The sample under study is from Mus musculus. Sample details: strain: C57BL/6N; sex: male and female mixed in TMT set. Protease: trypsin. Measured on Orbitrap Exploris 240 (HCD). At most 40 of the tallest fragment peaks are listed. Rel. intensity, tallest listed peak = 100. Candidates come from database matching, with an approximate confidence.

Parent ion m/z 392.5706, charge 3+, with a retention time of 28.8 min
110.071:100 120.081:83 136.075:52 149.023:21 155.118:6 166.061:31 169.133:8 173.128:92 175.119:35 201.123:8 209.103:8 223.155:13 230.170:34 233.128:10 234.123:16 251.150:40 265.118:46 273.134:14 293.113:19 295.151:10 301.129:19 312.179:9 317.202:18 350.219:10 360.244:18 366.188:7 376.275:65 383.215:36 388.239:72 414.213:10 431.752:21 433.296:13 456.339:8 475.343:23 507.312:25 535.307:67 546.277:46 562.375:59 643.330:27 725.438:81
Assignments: 376.28 -> y1 | 475.34 -> y2 | 562.38 -> y3 | 725.44 -> y4 | 431.75 -> y5^2 | 201.12 -> b2 | 173.13 -> a2 | 350.22 -> internal VIH | 414.21 -> internal IHY | 110.07 -> imm(H) | 136.08 -> imm(Y) | 230.17 -> intact tag
Assignment: TVIHYSVK(tmt)
Match confidence: high, 99%
Formula: C52[13C]4H91N12[15N]O14
Matched intensity: 43%
Species: Mus musculus
Stretches of unproven order: T1-V2